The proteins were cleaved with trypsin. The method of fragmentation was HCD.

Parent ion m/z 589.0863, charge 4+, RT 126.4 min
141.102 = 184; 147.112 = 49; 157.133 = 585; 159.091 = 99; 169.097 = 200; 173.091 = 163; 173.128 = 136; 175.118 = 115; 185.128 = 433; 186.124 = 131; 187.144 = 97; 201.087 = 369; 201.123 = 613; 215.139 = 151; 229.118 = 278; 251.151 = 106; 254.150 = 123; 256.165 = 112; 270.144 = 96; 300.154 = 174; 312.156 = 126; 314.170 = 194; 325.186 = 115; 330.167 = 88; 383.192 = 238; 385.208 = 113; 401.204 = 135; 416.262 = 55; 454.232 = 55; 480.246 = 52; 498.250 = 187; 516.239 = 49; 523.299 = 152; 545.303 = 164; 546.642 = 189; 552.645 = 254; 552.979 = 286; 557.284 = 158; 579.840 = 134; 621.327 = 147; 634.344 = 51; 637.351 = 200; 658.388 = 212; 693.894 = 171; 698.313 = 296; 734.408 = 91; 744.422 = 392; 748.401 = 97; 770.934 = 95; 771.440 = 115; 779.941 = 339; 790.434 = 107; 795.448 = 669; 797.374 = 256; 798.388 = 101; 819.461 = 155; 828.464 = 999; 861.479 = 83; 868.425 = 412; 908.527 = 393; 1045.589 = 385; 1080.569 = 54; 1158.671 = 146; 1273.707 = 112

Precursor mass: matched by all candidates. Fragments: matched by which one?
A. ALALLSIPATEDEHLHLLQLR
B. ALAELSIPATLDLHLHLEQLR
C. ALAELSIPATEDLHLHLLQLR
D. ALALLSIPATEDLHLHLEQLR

Best fit: B
Counting the matched b and y ions gives 8 for A, 19 for B, 11 for C and 15 for D.

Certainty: 99%
Marked peaks: internal PA-28 141.10 | a(2) 157.13 | internal PA 169.10 | internal AT 173.09 | internal LS-28 173.13 | y(1) 175.12 | b(2) 185.13 | internal TL-28 187.14 | internal AE 201.09 | internal LS 201.12 | internal TL 215.14 | internal LD 229.12 | internal LH 251.15 | b(3) 256.17 | internal PAT 270.14 | internal ELS-18 312.16 | internal LAE 314.17 | internal ELS 330.17 | b(4) 385.21 | internal AELS 401.20 | y(3) 416.26 | y(8)^2+ 523.30 | y(4) 545.30 | y(14)^3+ 552.65 | y(14)^3+ iso1 552.98 | y(9)^2+ 579.84 | y(10)^2+ 637.35 | y(5) 658.39 | y(11)^2+ 693.89 | y(12)^2+ 744.42 | b(15)-18^2+ 770.93 | b(15)-18^2+ iso1 771.44 | b(15)^2+ 779.94 | y(14)-18^2+ 819.46 | y(14)^2+ 828.46 | y(7) 908.53 | y(8) 1045.59 | y(9) 1158.67 | y(10) 1273.71